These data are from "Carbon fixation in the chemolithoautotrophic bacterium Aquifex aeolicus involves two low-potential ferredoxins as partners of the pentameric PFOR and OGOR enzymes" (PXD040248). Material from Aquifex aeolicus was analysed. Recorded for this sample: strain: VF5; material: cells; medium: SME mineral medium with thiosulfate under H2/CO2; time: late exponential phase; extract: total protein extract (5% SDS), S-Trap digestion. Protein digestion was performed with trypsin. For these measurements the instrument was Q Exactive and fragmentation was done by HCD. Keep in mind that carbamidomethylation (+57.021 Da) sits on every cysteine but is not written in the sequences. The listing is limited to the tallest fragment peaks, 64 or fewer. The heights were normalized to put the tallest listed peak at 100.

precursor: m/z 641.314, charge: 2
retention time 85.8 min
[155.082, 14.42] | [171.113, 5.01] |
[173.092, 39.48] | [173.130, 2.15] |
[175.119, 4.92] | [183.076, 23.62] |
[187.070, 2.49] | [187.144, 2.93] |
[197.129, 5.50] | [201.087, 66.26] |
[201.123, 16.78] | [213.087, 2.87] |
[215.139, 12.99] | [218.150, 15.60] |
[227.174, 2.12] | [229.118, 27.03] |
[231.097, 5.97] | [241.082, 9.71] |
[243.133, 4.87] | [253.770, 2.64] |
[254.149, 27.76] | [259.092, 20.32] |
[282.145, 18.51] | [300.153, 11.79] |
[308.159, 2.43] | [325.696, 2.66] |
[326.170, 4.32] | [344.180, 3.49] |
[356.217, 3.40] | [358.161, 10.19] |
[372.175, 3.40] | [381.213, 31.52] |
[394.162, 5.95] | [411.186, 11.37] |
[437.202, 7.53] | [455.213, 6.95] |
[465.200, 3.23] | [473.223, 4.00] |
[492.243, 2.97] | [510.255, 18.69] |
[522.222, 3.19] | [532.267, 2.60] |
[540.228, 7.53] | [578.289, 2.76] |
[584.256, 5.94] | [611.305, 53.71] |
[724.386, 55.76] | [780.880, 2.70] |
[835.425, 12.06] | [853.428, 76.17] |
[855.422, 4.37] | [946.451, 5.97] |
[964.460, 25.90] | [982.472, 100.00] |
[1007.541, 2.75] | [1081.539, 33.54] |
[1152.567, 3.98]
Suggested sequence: EAVEELTEYAK
Reliability: confident, 99%
Monoisotopic mass: 1280.6136 Da; Matched intensity: 88%; Protein match: Dehydrogenase (udh, O67126); Protein positions: 44-54; Organism: Aquifex aeolicus; Measured neutral mass: 1280.613 Da
Peak assignments: int. AV at 171.11 | a2 at 173.09 | b2-H2O at 183.08 | int. LT-CO at 187.14 | int. LT-H2O at 197.13 | b2 at 201.09 | y2-NH3 at 201.12 | int. TE-H2O at 213.09 | int. LT at 215.14 | y2 at 218.15 | int. VE at 229.12 | int. TE at 231.10 | int. EE-H2O at 241.08 | int. EL at 243.13 | int. EE at 259.09 | b3-H2O at 282.15 | b3 at 300.15 | int. ELT-H2O at 326.17 | int. ELT at 344.18 | int. VEE at 358.16 | int. EEL at 372.18 | y3 at 381.21 | int. TEY at 394.16 | b4-H2O at 411.19 | int. TEYA at 465.20 | int. EELT at 473.22 | y4-H2O at 492.24 | y4 at 510.26 | y9-H2O^2 at 532.27 | b5-H2O at 540.23 | y5 at 611.31 | y6 at 724.39 | y7-H2O at 835.43 | y7 at 853.43 | y8-H2O at 964.46 | y8 at 982.47 | y9 at 1081.54 | y10 at 1152.57